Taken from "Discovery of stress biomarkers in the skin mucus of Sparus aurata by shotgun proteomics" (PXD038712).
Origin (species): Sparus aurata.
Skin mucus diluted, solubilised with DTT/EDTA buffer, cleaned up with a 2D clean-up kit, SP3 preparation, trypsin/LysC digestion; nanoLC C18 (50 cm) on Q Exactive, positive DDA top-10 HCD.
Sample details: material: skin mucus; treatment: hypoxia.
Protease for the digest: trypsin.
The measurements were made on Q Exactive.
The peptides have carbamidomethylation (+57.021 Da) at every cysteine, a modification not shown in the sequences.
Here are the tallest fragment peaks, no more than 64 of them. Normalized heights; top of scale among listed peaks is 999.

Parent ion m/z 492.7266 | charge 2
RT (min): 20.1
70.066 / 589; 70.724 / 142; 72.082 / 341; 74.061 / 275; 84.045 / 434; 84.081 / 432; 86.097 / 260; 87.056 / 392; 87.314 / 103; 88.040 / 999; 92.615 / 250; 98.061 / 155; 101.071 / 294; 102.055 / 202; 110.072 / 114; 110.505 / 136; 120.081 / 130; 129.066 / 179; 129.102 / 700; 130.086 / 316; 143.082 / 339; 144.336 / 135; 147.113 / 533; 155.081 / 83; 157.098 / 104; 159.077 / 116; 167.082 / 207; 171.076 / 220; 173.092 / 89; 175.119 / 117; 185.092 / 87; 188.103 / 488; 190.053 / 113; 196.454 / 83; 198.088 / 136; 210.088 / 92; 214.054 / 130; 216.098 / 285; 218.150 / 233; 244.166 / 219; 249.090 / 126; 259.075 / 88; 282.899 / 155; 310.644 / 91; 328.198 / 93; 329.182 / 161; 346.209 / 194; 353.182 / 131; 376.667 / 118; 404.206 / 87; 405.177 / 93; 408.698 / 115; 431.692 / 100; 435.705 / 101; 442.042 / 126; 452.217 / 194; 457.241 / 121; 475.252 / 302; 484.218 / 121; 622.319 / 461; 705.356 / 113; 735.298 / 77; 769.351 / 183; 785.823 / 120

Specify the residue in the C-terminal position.
Lysine, K.

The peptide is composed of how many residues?
8 amino acid residues.

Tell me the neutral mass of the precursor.
The value is 983.439 Da, the product of (m/z − 1.00728) and 2.

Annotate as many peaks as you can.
{"y1": 147.113, "y2": 218.150, "y3": 346.209, "y4": 475.252, "y5": 622.319, "y6": 769.351, "y7(2+)": 435.705, "b2": 216.098, "y1-H2O": 129.102, "y1-NH3": 130.086, "y3-H2O": 328.198, "y3-NH3": 329.182, "y4-H2O": 457.241, "y6-CH4SO": 705.356, "y6-NH3(2+)": 376.667, "b2-H2O": 198.088, "a1": 87.056, "a2": 188.103, "p-NH3(2+)": 484.218, "int FEQ": 405.177, "T immonium": 74.061, "E-H2O immonium": 84.045, "K-NH3 immonium": 84.081, "Q immonium": 101.071, "E immonium": 102.055, "F immonium": 120.081}

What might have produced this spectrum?
NTM[+15.9949]FEQAK
Posterior probability: 99%

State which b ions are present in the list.
b2.